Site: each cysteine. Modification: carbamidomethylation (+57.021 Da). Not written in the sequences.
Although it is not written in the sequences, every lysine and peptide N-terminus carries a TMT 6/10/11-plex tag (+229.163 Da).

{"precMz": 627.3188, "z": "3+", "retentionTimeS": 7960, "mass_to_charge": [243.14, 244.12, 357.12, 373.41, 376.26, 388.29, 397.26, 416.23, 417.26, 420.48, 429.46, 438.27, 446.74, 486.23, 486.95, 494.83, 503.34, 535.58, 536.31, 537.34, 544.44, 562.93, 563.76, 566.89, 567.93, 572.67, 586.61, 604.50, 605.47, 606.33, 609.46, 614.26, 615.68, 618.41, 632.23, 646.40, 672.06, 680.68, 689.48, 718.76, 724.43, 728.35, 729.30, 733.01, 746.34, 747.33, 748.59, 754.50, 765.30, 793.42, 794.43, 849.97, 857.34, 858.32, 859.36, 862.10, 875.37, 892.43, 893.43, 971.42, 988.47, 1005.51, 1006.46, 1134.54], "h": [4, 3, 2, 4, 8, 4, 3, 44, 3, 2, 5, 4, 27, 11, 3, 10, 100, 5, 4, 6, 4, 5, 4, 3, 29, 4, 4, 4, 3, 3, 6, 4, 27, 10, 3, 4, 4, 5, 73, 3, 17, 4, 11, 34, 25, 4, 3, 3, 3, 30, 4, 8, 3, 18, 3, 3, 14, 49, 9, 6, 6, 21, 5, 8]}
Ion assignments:
416.23: y4
503.34: y5 +S
632.23: y6 +E
746.34: y7 +N
875.37: y8 +E
438.27: y8^2
988.47: y9 +I
494.83: y9^2
544.44: y10^2 +V
646.40: b3 +EWT
793.42: b4 +F
892.43: b5 +V
446.74: b5^2
1005.51: b6 +I
1134.54: b7 +E
567.93: b7^2
689.48: b9^2 +NE
733.01: b10^2 +S
614.26: y6-18
728.35: y7-18
729.30: y7-17
857.34: y8-18
858.32: y8-17
971.42: y9-17
615.68: b8-18^2
417.26: y4 13C
747.33: y7 13C
794.43: b4 13C
859.36: y8-17 13C
893.43: b5 13C
1006.46: b6 13C
Peptide call: EWTFVIENESPSGR
P(correct): 99%
Modifications: only the fixed ones
Mass error: +1.6 ppm
Backbone bonds with an ion: 8 of 13
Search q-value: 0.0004
Source protein: EH domain-binding protein 1 (EHBP1, Q8NDI1)
Residues: 97-110
Organism: Homo sapiens
Measured neutral mass: 1878.935 Da
Order taken from the database: E1-T3, P11-R14

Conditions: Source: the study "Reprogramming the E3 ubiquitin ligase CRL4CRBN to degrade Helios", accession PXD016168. Species of origin: Homo sapiens. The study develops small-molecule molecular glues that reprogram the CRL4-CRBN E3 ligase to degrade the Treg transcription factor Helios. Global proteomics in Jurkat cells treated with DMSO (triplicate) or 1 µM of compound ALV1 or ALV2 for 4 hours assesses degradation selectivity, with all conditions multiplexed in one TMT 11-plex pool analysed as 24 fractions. Conditions of this sample: run type: fraction series; strain: Jurkat; material: cells; health: T-cell acute lymphoblastic leukemia cell line; time: 4 hours; tmt channels: vehicle (DMSO) x3, ALV1 1 µM, ALV2 1 µM; fraction: 2. The proteins were cleaved with trypsin. Mass spectrometer Orbitrap Fusion Lumos, fragmentation CID. Fragment tolerance: 0.5 m/z.